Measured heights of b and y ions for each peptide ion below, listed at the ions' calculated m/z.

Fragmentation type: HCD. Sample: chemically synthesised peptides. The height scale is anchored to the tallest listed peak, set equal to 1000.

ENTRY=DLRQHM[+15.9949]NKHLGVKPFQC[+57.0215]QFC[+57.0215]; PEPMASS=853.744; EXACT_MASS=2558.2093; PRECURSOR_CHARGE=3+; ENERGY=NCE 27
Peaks
	179.0485  1000 <y1>
	326.1169  794 <y2>
	454.1755  124 <y3>
	520.2587  299 <b8(2+)>
	588.7882  122 <b9(2+)>
	614.2061  176 <y4>
	645.3302  716 <b10(2+)>
	650.3369  165 <b5>
	723.3751  707 <b12(2+)>
	787.4226  850 <b13(2+)>
	973.5125  445 <b16(2+)>
	986.3859  465 <y7>
	1039.5101  187 <b8>
	1053.5278  250 <b17(2+)>
	1114.4808  240 <y8>
	1117.5571  565 <b18(2+)>
	1191.0913  276 <b19(2+)>
	1270.5707  435 <y10>
	1383.6548  238 <y11>

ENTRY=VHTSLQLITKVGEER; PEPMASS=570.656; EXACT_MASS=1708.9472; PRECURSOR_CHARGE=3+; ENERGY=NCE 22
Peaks
	175.1190  31 <y1>
	237.1346  417 <b2>
	295.1506  5 <y5(2+)>
	304.1616  104 <y2>
	333.6821  9 <b6(2+)>
	338.1823  56 <b3>
	359.1981  17 <y6(2+)>
	390.2242  17 <b7(2+)>
	409.7220  36 <y7(2+)>
	433.2041  5 <y3>
	446.7662  14 <b8(2+)>
	466.2640  15 <y8(2+)>
	490.2256  70 <y4>
	497.2900  16 <b9(2+)>
	522.8060  18 <y9(2+)>
	538.2984  99 <b5>
	561.3375  47 <b10(2+)>
	586.8353  26 <y10(2+)>
	589.2940  84 <y5>
	610.8717  26 <b11(2+)>
	643.3774  22 <y11(2+)>
	666.3569  25 <b6>
	686.8934  148 <y12(2+)>
	703.9037  66 <b13(2+)>
	717.3890  27 <y6>
	737.4172  1000 <y13(2+)>
	768.4250  26 <b14(2+)>
	779.4410  43 <b7>
	805.9467  20 <y14(2+)>
	818.4366  73 <y7>
	892.5251  25 <b8>
	931.5208  16 <y8>
	993.5728  26 <b9>
	1044.6047  5 <y9>

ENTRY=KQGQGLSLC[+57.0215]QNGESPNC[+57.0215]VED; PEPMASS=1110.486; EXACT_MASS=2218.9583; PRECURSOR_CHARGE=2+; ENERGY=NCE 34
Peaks
	257.1608  133 <b2>
	263.0874  71 <y2>
	442.2408  137 <b4>
	499.2623  95 <b5>
	522.1865  184 <y4>
	612.3464  824 <b6>
	699.3784  339 <b7>
	733.2821  1000 <y6>
	812.4625  478 <b8>
	820.3141  328 <y7>
	972.4931  235 <b9>
	1100.5518  286 <b10>
	1214.5946  257 <b11>
	1271.6161  94 <b12>
	1400.6587  190 <b13>
	1487.6907  116 <b14>

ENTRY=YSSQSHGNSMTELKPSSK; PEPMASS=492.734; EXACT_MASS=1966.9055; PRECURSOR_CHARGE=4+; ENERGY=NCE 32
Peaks
	147.1128  416 <y1>
	234.1448  116 <y2>
	251.1026  132 <b2>
	321.1768  104 <y3>
	330.2080  98 <y6(2+)>
	418.2296  1000 <y4>
	445.2531  151 <y8(2+)>
	501.5804  137 <y14(3+)>
	544.2667  138 <y15(3+)>
	546.3246  257 <y5>
	554.2894  100 <y10(2+)>
	573.2773  398 <y16(3+)>
	602.2880  744 <y17(3+)>
	659.4086  320 <y6>
	708.3510  220 <y13(2+)>
	751.8670  238 <y14(2+)>
	788.4512  158 <y7>
	889.4989  345 <y8>

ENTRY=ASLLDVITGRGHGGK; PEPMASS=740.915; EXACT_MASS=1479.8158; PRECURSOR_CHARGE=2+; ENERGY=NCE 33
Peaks
	147.1128  515 <y1>
	159.0764  89 <b2>
	204.1343  150 <y2>
	261.1557  288 <y3>
	272.1605  703 <b3>
	385.2445  184 <b4>
	398.2146  78 <y4>
	491.2831  187 <y10(2+)>
	500.2715  282 <b5>
	548.7965  135 <y11(2+)>
	599.3399  156 <b6>
	605.3386  250 <y12(2+)>
	639.3517  67 <b13(2+)>
	661.8806  161 <y13(2+)>
	667.8624  65 <b14(2+)>
	668.3587  513 <y7>
	769.4064  809 <y8>
	882.4904  1000 <y9>
	981.5588  538 <y10>
	1096.5858  919 <y11>
	1209.6698  348 <y12>
	1220.6746  96 <b12>
	1322.7539  68 <y13>
	1334.7175  78 <b14>

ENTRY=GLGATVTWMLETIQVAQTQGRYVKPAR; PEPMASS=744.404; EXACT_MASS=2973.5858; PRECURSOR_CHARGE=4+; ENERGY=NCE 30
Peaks
	171.1128  295 <b2>
	175.1190  105 <y1>
	228.1343  347 <b3>
	299.1714  137 <b4>
	343.2088  29 <y3>
	400.2191  78 <b5>
	471.3038  17 <y4>
	473.7827  21 <y8(2+)>
	499.2875  61 <b6>
	534.6339  20 <y14(3+)>
	537.8120  19 <y9(2+)>
	572.3286  22 <y15(3+)>
	588.3358  98 <y10(2+)>
	600.3351  18 <b7>
	649.0253  21 <y17(3+)>
	652.3651  162 <y11(2+)>
	686.7200  47 <y18(3+)>
	687.8837  563 <y12(2+)>
	730.4001  73 <y19(3+)>
	737.4178  581 <y13(2+)>
	786.4145  25 <b8>
	792.4266  162 <y20(3+)>
	801.4471  1000 <y14(2+)>
	826.1091  103 <y21(3+)>
	857.9892  336 <y15(2+)>
	878.1354  42 <b24(3+)>
	908.5131  504 <y16(2+)>
	916.4936  84 <y24(3+)>
	917.4550  61 <b9>
	935.5007  26 <y25(3+)>
	973.0343  554 <y17(2+)>
	1029.5764  554 <y18(2+)>
	1095.0966  461 <y19(2+)>
	1188.1362  206 <y20(2+)>
	1238.6602  217 <y21(2+)>

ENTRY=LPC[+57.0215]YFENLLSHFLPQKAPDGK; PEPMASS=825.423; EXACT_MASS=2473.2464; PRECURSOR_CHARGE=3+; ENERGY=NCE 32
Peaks
	147.1128  108 <y1>
	204.1343  327 <y2>
	211.1441  199 <b2>
	371.1747  197 <b3>
	416.2140  659 <y4>
	420.7323  121 <y8(2+)>
	487.2511  244 <y5>
	534.2381  78 <b4>
	615.3461  141 <y6>
	619.3380  110 <y11(2+)>
	662.8541  78 <y12(2+)>
	687.8292  135 <b11(2+)>
	719.3961  80 <y13(2+)>
	761.3634  259 <b12(2+)>
	817.9054  55 <b13(2+)>
	832.9596  88 <y15(2+)>
	840.4574  1000 <y8>
	897.4809  188 <y16(2+)>
	924.3920  106 <b7>
	953.5414  277 <y9>
	971.0151  240 <y17(2+)>
	1037.4761  59 <b8>
	1052.5468  414 <y18(2+)>
	1100.6099  302 <y10>
	1132.5620  382 <y19(2+)>
	1181.0885  44 <y20(2+)>
	1324.7008  108 <y12>
	1521.7195  61 <b12>

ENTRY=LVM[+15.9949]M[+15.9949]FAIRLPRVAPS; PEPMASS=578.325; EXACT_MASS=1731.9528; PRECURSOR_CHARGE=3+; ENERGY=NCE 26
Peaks
	106.0499  18 <y1>
	203.1026  86 <y2>
	213.1598  285 <b2>
	360.1952  41 <b3>
	373.2082  7 <y4>
	448.2773  25 <y8(2+)>
	497.7643  23 <b8(2+)>
	504.8193  23 <y9(2+)>
	529.3093  7 <y5>
	540.3378  44 <y10(2+)>
	554.3063  80 <b9(2+)>
	613.8720  57 <y11(2+)>
	626.3621  22 <y6>
	687.3897  145 <y12(2+)>
	730.4174  9 <b12(2+)>
	760.9074  1000 <y13(2+)>
	765.9360  90 <b13(2+)>
	810.4417  165 <y14(2+)>

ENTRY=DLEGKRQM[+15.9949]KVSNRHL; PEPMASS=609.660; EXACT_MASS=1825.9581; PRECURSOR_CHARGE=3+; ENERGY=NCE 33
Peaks
	132.1019  65 <y1>
	229.1183  405 <b2>
	269.1608  144 <y2>
	358.1609  77 <b3>
	539.3049  74 <y4>
	543.2773  51 <b5>
	551.7873  217 <b9(2+)>
	601.3215  222 <b10(2+)>
	626.3369  525 <y5>
	642.8513  179 <y10(2+)>
	706.8988  93 <y11(2+)>
	725.4053  308 <y6>
	735.4095  844 <y12(2+)>
	779.9095  98 <b13(2+)>
	799.9308  1000 <y13(2+)>
	848.4390  87 <b14(2+)>
	853.5002  113 <y7>

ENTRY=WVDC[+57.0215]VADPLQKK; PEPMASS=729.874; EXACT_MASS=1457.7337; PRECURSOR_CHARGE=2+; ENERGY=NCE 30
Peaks
	147.1128  92 <y1>
	275.2078  100 <y2>
	286.1550  223 <b2>
	401.1819  117 <b3>
	403.2664  30 <y3>
	529.7868  89 <y9(2+)>
	561.2126  141 <b4>
	587.3002  273 <y10(2+)>
	613.4032  1000 <y5>
	636.8345  114 <y11(2+)>
	660.2810  77 <b5>
	728.4301  133 <y6>
	799.4672  366 <y7>
	846.3451  143 <b7>
	898.5356  144 <y8>
	1056.4819  22 <b9>
	1058.5663  164 <y9>
	1173.5933  720 <y10>
	1272.6616  55 <y11>

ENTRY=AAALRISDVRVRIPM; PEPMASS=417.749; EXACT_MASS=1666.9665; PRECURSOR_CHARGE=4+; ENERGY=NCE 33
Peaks
	143.0815  46 <b2>
	150.0583  5 <y1>
	247.1111  79 <y2>
	435.7708  1000 <y7(2+)>
	509.3047  128 <y13(3+)>
	532.9837  97 <y14(3+)>
	593.3423  17 <y10(2+)>
	615.3647  24 <y5>

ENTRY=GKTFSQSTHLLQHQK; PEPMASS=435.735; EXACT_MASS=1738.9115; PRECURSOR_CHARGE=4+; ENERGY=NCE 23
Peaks
	147.1128  11 <y1>
	186.1237  44 <b2>
	261.1396  5 <b5(2+)>
	325.1689  4 <b6(2+)>
	364.5367  7 <y9(3+)>
	407.2229  8 <y10(3+)>
	412.2303  13 <y3>
	419.2087  7 <b8(2+)>
	434.2398  13 <b4>
	436.2336  1000 <y11(3+)>
	452.2616  19 <y7(2+)>
	485.2564  26 <y12(3+)>
	502.7854  16 <y8(2+)>
	518.9390  45 <y13(3+)>
	521.2719  7 <b5>
	540.2889  14 <y4>
	544.2802  17 <b10(2+)>
	546.3015  107 <y9(2+)>
	610.3307  24 <y10(2+)>
	653.3729  7 <y5>
	653.8467  74 <y11(2+)>
	727.3810  9 <y12(2+)>

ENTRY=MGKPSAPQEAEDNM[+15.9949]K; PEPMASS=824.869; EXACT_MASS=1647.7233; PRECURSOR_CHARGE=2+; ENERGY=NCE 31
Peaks
	317.1642  347 <b3>
	408.1911  185 <y3>
	414.2169  60 <b4>
	501.2490  50 <b5>
	523.2181  125 <y4>
	539.2295  58 <y9(2+)>
	572.2861  536 <b6>
	652.2607  110 <y5>
	666.7905  472 <y12(2+)>
	723.2978  128 <y6>
	730.8380  267 <y13(2+)>
	751.8162  36 <b14(2+)>
	759.3486  134 <y14(2+)>
	797.3975  39 <b8>
	852.3404  54 <y7>
	926.4400  55 <b9>
	1077.4517  754 <y9>
	1148.4888  147 <y10>
	1235.5209  118 <y11>
	1241.5466  101 <b12>
	1332.5736  1000 <y12>